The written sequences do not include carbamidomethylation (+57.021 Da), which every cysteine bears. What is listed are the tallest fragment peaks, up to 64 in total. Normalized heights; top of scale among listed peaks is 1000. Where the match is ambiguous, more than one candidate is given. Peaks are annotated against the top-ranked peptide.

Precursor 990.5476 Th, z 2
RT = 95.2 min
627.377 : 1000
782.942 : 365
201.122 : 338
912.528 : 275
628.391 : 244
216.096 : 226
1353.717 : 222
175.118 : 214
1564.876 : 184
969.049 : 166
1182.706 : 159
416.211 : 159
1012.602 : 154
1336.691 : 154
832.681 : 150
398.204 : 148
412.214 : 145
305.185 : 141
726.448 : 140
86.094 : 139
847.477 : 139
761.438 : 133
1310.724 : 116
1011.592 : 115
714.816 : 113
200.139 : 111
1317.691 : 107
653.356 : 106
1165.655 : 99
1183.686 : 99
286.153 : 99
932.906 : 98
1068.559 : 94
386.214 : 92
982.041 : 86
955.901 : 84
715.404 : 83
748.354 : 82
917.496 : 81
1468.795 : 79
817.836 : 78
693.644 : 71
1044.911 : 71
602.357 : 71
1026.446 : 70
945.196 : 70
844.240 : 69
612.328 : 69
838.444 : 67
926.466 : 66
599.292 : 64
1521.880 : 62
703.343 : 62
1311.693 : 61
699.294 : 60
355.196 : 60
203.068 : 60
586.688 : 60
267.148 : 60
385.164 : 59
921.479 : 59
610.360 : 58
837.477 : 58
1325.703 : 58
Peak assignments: 175.118 = y1 +R | 627.377 = y5 | 726.448 = y6 +V | 912.528 = y7 +W | 1011.592 = y8 +V | 1182.706 = y9 +K(carb) | 1564.876 = y13 | 782.942 = y13++ | 201.122 = b2 +SL | 416.211 = b4 +SQ | 612.328 = b6 +PV | 1068.559 = b10 | 1353.717 = b12 +WV | 286.153 = y2-H2O | 610.360 = y5-NH3 | 1165.655 = y9-NH3 | 838.444 = y14-NH3++ | 398.204 = b4-H2O | 1336.691 = b12-NH3 | 982.041 = parent-NH3++ | 216.096 = SQ internal | 412.214 = SQPV internal | 653.356 = PVDAK(carb)V internal | 86.094 = L/I immonium
Likeliest peptide: SLSQPVDAK(carb)VWVPIIER
Estimated confidence: 90%
Mass error: -1.7 ppm
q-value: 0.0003
Order not fixed by the main ion series: S1-L2, S3-Q4, P5-V6, D7-A8, P13-E16

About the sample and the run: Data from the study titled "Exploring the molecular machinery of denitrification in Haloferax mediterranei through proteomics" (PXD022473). Source organism: Haloferax mediterranei ATCC 33500. Conditions of this sample: strain: R-4 (ATCC 33500); material: membrane fraction (detergent micelles); genotype: wild type; treatment: anaerobic with 50 mM nitrate (denitrifying); time: 6 days anaerobic incubation; medium: 20% salt water with 0.5% yeast extract; extract: Triton X-100 solubilised membrane proteins; method: reversed-phase peptide LC, positive ESI QTOF, Auto MS/MS. enzyme=trypsin. For these spectra the fragmentation method was CID.